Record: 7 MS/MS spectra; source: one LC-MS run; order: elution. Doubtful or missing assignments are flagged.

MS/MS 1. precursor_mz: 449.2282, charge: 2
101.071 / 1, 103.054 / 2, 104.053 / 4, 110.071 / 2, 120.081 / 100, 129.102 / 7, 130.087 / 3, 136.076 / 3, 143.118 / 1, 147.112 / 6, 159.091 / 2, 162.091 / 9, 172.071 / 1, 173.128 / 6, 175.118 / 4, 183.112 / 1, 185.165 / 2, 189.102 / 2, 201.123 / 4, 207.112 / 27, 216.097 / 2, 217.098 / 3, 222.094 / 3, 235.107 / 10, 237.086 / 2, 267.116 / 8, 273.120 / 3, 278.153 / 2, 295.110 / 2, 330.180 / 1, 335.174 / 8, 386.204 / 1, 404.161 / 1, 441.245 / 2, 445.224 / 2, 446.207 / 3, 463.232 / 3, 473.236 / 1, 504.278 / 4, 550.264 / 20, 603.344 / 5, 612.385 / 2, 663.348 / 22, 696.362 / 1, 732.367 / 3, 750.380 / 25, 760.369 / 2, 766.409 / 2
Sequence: FSLSQGMK
Probability correct: 0.99
Formula: C39H64N10O12S
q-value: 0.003
Fragment matches:
101.071 / 1 imm Q, 103.054 / 2 unassigned, 104.053 / 4 imm M, 110.071 / 2 unassigned, 120.081 / 100 imm F, 129.102 / 7 y_1-H2O, 130.087 / 3 y_1-NH3, 136.076 / 3 unassigned, 143.118 / 1 unassigned, 147.112 / 6 y_1, 159.091 / 2 unassigned, 162.091 / 9 unassigned, 172.071 / 1 unassigned, 173.128 / 6 int. SL-CO, 175.118 / 4 unassigned, 183.112 / 1 int. SL-H2O, 185.165 / 2 unassigned, 189.102 / 2 unassigned, 201.123 / 4 int. SL, 207.112 / 27 a_2, 216.097 / 2 int. SQ, 217.098 / 3 b_2-H2O, 222.094 / 3 unassigned, 235.107 / 10 b_2, 237.086 / 2 unassigned, 267.116 / 8 unassigned, 273.120 / 3 int. SQG, 278.153 / 2 y_2, 295.110 / 2 unassigned, 330.180 / 1 b_3-H2O, 335.174 / 8 y_3, 386.204 / 1 int. LSQG, 404.161 / 1 int. SQGM, 441.245 / 2 unassigned, 445.224 / 2 y_4-H2O, 446.207 / 3 y_4-NH3, 463.232 / 3 y_4, 473.236 / 1 unassigned, 504.278 / 4 unassigned, 550.264 / 20 y_5, 603.344 / 5 unassigned, 612.385 / 2 unassigned, 663.348 / 22 y_6, 696.362 / 1 unassigned, 732.367 / 3 y_7-H2O, 750.380 / 25 y_7, 760.369 / 2 unassigned, 766.409 / 2 unassigned

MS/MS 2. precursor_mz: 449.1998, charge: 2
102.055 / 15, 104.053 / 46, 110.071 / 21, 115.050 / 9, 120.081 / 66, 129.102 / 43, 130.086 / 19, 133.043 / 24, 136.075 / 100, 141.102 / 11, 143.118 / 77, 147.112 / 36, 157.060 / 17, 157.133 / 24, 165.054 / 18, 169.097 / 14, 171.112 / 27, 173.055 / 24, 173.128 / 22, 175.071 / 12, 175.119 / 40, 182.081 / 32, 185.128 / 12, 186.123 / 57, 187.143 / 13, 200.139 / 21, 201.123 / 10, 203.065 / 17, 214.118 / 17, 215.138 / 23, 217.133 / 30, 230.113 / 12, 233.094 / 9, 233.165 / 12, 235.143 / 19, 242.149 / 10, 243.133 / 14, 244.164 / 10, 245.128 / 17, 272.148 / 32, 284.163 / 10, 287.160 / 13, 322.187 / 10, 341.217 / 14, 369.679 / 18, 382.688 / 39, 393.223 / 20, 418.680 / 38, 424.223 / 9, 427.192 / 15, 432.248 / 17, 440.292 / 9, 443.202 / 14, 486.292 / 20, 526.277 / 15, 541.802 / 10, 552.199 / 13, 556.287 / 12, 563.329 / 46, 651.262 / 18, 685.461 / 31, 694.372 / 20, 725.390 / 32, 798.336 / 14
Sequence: TFHGLC[Carbamidomethyl]Y
Probability correct: 0.40
Also possible: other (0.60)
Fragment matches:
102.055 / 15 unassigned, 104.053 / 46 unassigned, 110.071 / 21 imm H, 115.050 / 9 unassigned, 120.081 / 66 imm F, 129.102 / 43 unassigned, 130.086 / 19 unassigned, 133.043 / 24 imm C(cam), 136.075 / 100 imm Y, 141.102 / 11 unassigned, 143.118 / 77 unassigned, 147.112 / 36 unassigned, 157.060 / 17 unassigned, 157.133 / 24 unassigned, 165.054 / 18 unassigned, 169.097 / 14 unassigned, 171.112 / 27 unassigned, 173.055 / 24 unassigned, 173.128 / 22 unassigned, 175.071 / 12 unassigned, 175.119 / 40 unassigned, 182.081 / 32 y_1, 185.128 / 12 unassigned, 186.123 / 57 unassigned, 187.143 / 13 unassigned, 200.139 / 21 unassigned, 201.123 / 10 unassigned, 203.065 / 17 unassigned, 214.118 / 17 unassigned, 215.138 / 23 unassigned, 217.133 / 30 unassigned, 230.113 / 12 unassigned, 233.094 / 9 unassigned, 233.165 / 12 unassigned, 235.143 / 19 unassigned, 242.149 / 10 unassigned, 243.133 / 14 unassigned, 244.164 / 10 unassigned, 245.128 / 17 unassigned, 272.148 / 32 unassigned, 284.163 / 10 unassigned, 287.160 / 13 unassigned, 322.187 / 10 unassigned, 341.217 / 14 unassigned, 369.679 / 18 unassigned, 382.688 / 39 unassigned, 393.223 / 20 unassigned, 418.680 / 38 unassigned, 424.223 / 9 unassigned, 427.192 / 15 unassigned, 432.248 / 17 unassigned, 440.292 / 9 unassigned, 443.202 / 14 b_4, 486.292 / 20 unassigned, 526.277 / 15 unassigned, 541.802 / 10 unassigned, 552.199 / 13 unassigned, 556.287 / 12 b_5, 563.329 / 46 unassigned, 651.262 / 18 unassigned, 685.461 / 31 unassigned, 694.372 / 20 unassigned, 725.390 / 32 unassigned, 798.336 / 14 unassigned

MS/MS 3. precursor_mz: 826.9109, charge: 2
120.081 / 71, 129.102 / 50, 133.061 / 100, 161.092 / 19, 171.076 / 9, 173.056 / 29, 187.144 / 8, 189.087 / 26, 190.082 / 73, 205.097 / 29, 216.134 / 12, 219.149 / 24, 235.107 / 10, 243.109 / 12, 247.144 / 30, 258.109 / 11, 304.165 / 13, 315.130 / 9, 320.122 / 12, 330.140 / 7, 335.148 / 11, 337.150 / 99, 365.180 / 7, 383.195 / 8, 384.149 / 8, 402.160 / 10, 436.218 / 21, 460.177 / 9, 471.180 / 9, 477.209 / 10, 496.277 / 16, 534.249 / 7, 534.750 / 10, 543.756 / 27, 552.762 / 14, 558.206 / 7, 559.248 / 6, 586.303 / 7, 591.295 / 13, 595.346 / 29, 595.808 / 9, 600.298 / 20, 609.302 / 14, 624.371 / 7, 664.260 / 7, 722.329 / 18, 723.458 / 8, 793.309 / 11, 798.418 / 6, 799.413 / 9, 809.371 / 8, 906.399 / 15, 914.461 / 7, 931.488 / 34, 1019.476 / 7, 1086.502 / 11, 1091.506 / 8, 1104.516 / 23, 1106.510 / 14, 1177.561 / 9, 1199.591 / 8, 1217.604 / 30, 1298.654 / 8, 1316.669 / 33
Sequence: TSSGSSSKPPSTIVFGN
Probability correct: 0.90
Formula: C70H113N19O27
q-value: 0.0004
Fragment matches:
120.081 / 71 imm F, 129.102 / 50 unassigned, 133.061 / 100 y_1, 161.092 / 19 a_2, 171.076 / 9 b_2-H2O, 173.056 / 29 y_2-NH3, 187.144 / 8 unassigned, 189.087 / 26 b_2, 190.082 / 73 y_2, 205.097 / 29 int. FG, 216.134 / 12 int. SK, 219.149 / 24 int. VF-CO, 235.107 / 10 unassigned, 243.109 / 12 unassigned, 247.144 / 30 int. VF, 258.109 / 11 b_3-H2O, 304.165 / 13 int. VFG, 315.130 / 9 b_4-H2O, 320.122 / 12 y_3-NH3, 330.140 / 7 unassigned, 335.148 / 11 unassigned, 337.150 / 99 y_3, 365.180 / 7 unassigned, 383.195 / 8 int. PPST, 384.149 / 8 unassigned, 402.160 / 10 b_5-H2O, 436.218 / 21 y_4, 460.177 / 9 unassigned, 471.180 / 9 unassigned, 477.209 / 10 unassigned, 496.277 / 16 int. PPSTI, 534.249 / 7 unassigned, 534.750 / 10 unassigned, 543.756 / 27 b_12-H2O^2+, 552.762 / 14 b_12^2+, 558.206 / 7 unassigned, 559.248 / 6 unassigned, 586.303 / 7 unassigned, 591.295 / 13 unassigned, 595.346 / 29 int. PPSTIV, 595.808 / 9 unassigned, 600.298 / 20 b_13-H2O^2+, 609.302 / 14 b_13^2+, 624.371 / 7 unassigned, 664.260 / 7 unassigned, 722.329 / 18 b_8, 723.458 / 8 unassigned, 793.309 / 11 unassigned, 798.418 / 6 unassigned, 799.413 / 9 unassigned, 809.371 / 8 unassigned, 906.399 / 15 unassigned, 914.461 / 7 y_9-NH3, 931.488 / 34 y_9, 1019.476 / 7 unassigned, 1086.502 / 11 b_12-H2O, 1091.506 / 8 unassigned, 1104.516 / 23 b_12, 1106.510 / 14 unassigned, 1177.561 / 9 unassigned, 1199.591 / 8 b_13-H2O, 1217.604 / 30 b_13, 1298.654 / 8 b_14-H2O, 1316.669 / 33 b_14

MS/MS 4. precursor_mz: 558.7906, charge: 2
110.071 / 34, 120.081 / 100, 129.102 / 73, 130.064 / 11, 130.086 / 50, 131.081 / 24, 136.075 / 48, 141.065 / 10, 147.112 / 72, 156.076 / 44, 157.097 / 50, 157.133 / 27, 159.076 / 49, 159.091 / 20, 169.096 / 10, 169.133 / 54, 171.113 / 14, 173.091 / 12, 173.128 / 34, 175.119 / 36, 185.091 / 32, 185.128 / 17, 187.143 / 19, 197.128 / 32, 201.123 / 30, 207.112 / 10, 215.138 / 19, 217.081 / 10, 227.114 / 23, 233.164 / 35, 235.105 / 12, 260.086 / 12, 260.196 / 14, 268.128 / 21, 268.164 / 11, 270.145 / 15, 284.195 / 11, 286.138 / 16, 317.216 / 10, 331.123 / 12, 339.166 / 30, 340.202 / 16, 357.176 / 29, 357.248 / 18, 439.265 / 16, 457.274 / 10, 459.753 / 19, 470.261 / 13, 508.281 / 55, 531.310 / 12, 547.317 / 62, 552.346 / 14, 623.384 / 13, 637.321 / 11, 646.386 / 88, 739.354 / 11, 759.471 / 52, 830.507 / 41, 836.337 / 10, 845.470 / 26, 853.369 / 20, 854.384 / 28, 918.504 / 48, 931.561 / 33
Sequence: ASGDYAIVIAH
Probability correct: 0.95
Formula: C50H77N13O16
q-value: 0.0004
Fragment matches:
110.071 / 34 imm H, 120.081 / 100 unassigned, 129.102 / 73 unassigned, 130.064 / 11 unassigned, 130.086 / 50 unassigned, 131.081 / 24 a_2, 136.075 / 48 imm Y, 141.065 / 10 b_2-H2O, 147.112 / 72 unassigned, 156.076 / 44 y_1, 157.097 / 50 unassigned, 157.133 / 27 unassigned, 159.076 / 49 b_2, 159.091 / 20 unassigned, 169.096 / 10 unassigned, 169.133 / 54 unassigned, 171.113 / 14 unassigned, 173.091 / 12 unassigned, 173.128 / 34 unassigned, 175.119 / 36 unassigned, 185.091 / 32 unassigned, 185.128 / 17 unassigned, 187.143 / 19 unassigned, 197.128 / 32 unassigned, 201.123 / 30 unassigned, 207.112 / 10 unassigned, 215.138 / 19 unassigned, 217.081 / 10 unassigned, 227.114 / 23 y_2, 233.164 / 35 unassigned, 235.105 / 12 unassigned, 260.086 / 12 unassigned, 260.196 / 14 unassigned, 268.128 / 21 unassigned, 268.164 / 11 unassigned, 270.145 / 15 unassigned, 284.195 / 11 unassigned, 286.138 / 16 unassigned, 317.216 / 10 unassigned, 331.123 / 12 b_4, 339.166 / 30 unassigned, 340.202 / 16 y_3, 357.176 / 29 unassigned, 357.248 / 18 unassigned, 439.265 / 16 y_4, 457.274 / 10 unassigned, 459.753 / 19 unassigned, 470.261 / 13 unassigned, 508.281 / 55 unassigned, 531.310 / 12 unassigned, 547.317 / 62 unassigned, 552.346 / 14 y_5, 623.384 / 13 y_6, 637.321 / 11 unassigned, 646.386 / 88 unassigned, 739.354 / 11 unassigned, 759.471 / 52 unassigned, 830.507 / 41 unassigned, 836.337 / 10 unassigned, 845.470 / 26 unassigned, 853.369 / 20 unassigned, 854.384 / 28 unassigned, 918.504 / 48 unassigned, 931.561 / 33 unassigned

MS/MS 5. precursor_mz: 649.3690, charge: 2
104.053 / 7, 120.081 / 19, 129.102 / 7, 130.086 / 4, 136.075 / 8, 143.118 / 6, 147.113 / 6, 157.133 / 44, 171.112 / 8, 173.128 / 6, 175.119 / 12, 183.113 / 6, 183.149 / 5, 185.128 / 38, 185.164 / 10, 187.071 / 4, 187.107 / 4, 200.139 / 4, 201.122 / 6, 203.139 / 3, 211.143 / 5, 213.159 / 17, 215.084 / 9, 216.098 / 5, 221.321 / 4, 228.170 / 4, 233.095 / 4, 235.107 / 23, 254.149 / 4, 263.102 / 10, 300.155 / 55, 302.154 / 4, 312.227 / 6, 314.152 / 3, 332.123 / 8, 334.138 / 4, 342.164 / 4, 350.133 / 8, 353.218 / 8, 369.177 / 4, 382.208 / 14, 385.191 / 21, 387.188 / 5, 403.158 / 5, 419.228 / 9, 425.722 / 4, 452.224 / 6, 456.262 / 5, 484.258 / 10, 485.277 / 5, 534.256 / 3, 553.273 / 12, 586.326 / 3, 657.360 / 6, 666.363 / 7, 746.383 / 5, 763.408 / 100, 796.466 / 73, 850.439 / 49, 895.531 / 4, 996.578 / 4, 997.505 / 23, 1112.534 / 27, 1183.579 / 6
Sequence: GIMTVPLTPAAAR
Probability correct: 0.99
Formula: C57H100N16O16S
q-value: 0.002
Protein match: Sorbitol dehydrogenase (SDH, Q9FJ95)
Taxon: Arabidopsis thaliana
Fragment matches:
104.053 / 7 imm M, 120.081 / 19 unassigned, 129.102 / 7 unassigned, 130.086 / 4 unassigned, 136.075 / 8 unassigned, 143.118 / 6 a_2, 147.113 / 6 unassigned, 157.133 / 44 unassigned, 171.112 / 8 b_2, 173.128 / 6 unassigned, 175.119 / 12 y_1, 183.113 / 6 unassigned, 183.149 / 5 unassigned, 185.128 / 38 unassigned, 185.164 / 10 unassigned, 187.071 / 4 unassigned, 187.107 / 4 unassigned, 200.139 / 4 unassigned, 201.122 / 6 unassigned, 203.139 / 3 unassigned, 211.143 / 5 unassigned, 213.159 / 17 unassigned, 215.084 / 9 unassigned, 216.098 / 5 unassigned, 221.321 / 4 unassigned, 228.170 / 4 unassigned, 233.095 / 4 unassigned, 235.107 / 23 unassigned, 254.149 / 4 unassigned, 263.102 / 10 unassigned, 300.155 / 55 unassigned, 302.154 / 4 b_3, 312.227 / 6 unassigned, 314.152 / 3 unassigned, 332.123 / 8 unassigned, 334.138 / 4 unassigned, 342.164 / 4 unassigned, 350.133 / 8 unassigned, 353.218 / 8 unassigned, 369.177 / 4 unassigned, 382.208 / 14 unassigned, 385.191 / 21 b_4-H2O, 387.188 / 5 unassigned, 403.158 / 5 unassigned, 419.228 / 9 unassigned, 425.722 / 4 unassigned, 452.224 / 6 unassigned, 456.262 / 5 unassigned, 484.258 / 10 b_5-H2O, 485.277 / 5 y_5, 534.256 / 3 unassigned, 553.273 / 12 unassigned, 586.326 / 3 y_6, 657.360 / 6 unassigned, 666.363 / 7 unassigned, 746.383 / 5 unassigned, 763.408 / 100 unassigned, 796.466 / 73 y_8, 850.439 / 49 unassigned, 895.531 / 4 y_9, 996.578 / 4 y_10, 997.505 / 23 unassigned, 1112.534 / 27 unassigned, 1183.579 / 6 unassigned

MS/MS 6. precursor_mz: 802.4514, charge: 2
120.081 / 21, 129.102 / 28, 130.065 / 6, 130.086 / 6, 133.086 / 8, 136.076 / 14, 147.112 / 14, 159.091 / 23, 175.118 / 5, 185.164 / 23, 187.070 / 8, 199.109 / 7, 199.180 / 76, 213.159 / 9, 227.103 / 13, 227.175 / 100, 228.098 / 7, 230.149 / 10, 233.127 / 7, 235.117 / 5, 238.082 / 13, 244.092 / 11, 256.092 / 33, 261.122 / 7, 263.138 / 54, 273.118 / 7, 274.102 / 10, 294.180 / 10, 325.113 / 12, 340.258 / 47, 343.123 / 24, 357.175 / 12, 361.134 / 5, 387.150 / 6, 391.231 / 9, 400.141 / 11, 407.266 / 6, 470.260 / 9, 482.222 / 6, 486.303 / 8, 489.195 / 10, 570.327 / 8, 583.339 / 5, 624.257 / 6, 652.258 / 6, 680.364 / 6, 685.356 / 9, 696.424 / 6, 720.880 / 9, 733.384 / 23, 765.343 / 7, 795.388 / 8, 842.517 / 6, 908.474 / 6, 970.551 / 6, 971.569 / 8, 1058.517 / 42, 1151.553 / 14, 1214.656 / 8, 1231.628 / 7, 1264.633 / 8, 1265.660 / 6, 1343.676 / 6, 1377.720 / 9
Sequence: IILINEIDSTTKPF
Probability correct: 0.99
Formula: C74H122N16O23
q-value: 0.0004
Fragment matches:
120.081 / 21 imm F, 129.102 / 28 unassigned, 130.065 / 6 unassigned, 130.086 / 6 unassigned, 133.086 / 8 unassigned, 136.076 / 14 unassigned, 147.112 / 14 unassigned, 159.091 / 23 unassigned, 175.118 / 5 unassigned, 185.164 / 23 unassigned, 187.070 / 8 unassigned, 199.109 / 7 unassigned, 199.180 / 76 a_2, 213.159 / 9 unassigned, 227.103 / 13 unassigned, 227.175 / 100 b_2, 228.098 / 7 unassigned, 230.149 / 10 unassigned, 233.127 / 7 unassigned, 235.117 / 5 unassigned, 238.082 / 13 unassigned, 244.092 / 11 unassigned, 256.092 / 33 unassigned, 261.122 / 7 unassigned, 263.138 / 54 y_2, 273.118 / 7 unassigned, 274.102 / 10 unassigned, 294.180 / 10 unassigned, 325.113 / 12 unassigned, 340.258 / 47 b_3, 343.123 / 24 unassigned, 357.175 / 12 int. INE, 361.134 / 5 unassigned, 387.150 / 6 unassigned, 391.231 / 9 y_3, 400.141 / 11 unassigned, 407.266 / 6 unassigned, 470.260 / 9 int. LINE, 482.222 / 6 unassigned, 486.303 / 8 unassigned, 489.195 / 10 unassigned, 570.327 / 8 unassigned, 583.339 / 5 unassigned, 624.257 / 6 unassigned, 652.258 / 6 unassigned, 680.364 / 6 y_6, 685.356 / 9 unassigned, 696.424 / 6 b_6, 720.880 / 9 unassigned, 733.384 / 23 unassigned, 765.343 / 7 unassigned, 795.388 / 8 y_7, 842.517 / 6 unassigned, 908.474 / 6 y_8, 970.551 / 6 unassigned, 971.569 / 8 unassigned, 1058.517 / 42 unassigned, 1151.553 / 14 y_10, 1214.656 / 8 unassigned, 1231.628 / 7 unassigned, 1264.633 / 8 y_11, 1265.660 / 6 unassigned, 1343.676 / 6 unassigned, 1377.720 / 9 y_12

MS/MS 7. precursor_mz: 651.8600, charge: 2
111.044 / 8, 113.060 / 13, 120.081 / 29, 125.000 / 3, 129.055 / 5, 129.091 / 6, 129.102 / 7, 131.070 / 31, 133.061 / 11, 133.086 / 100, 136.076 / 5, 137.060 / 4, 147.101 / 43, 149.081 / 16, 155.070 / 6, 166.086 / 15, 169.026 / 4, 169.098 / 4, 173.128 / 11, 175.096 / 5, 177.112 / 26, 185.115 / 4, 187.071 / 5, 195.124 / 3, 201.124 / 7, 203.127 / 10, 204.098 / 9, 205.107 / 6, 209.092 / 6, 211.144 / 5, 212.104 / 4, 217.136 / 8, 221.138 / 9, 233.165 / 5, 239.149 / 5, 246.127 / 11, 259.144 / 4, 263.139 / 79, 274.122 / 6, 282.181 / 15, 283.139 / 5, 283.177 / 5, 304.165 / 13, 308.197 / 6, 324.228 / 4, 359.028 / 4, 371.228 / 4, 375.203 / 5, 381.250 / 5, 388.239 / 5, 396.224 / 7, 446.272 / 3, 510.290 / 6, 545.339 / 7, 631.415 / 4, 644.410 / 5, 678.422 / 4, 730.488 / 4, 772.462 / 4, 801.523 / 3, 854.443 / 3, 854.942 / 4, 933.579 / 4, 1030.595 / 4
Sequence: no reliable match

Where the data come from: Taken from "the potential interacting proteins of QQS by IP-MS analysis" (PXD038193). Sample organism: Arabidopsis thaliana. Anthers at flower stages 12-15 were collected; proteins were immunoprecipitated via the FLAG or GFP tag and analysed by LC-MS/MS on an LTQ instrument. Proteins were digested with trypsin. Instrument used: LTQ. Fragmentation used: HCD.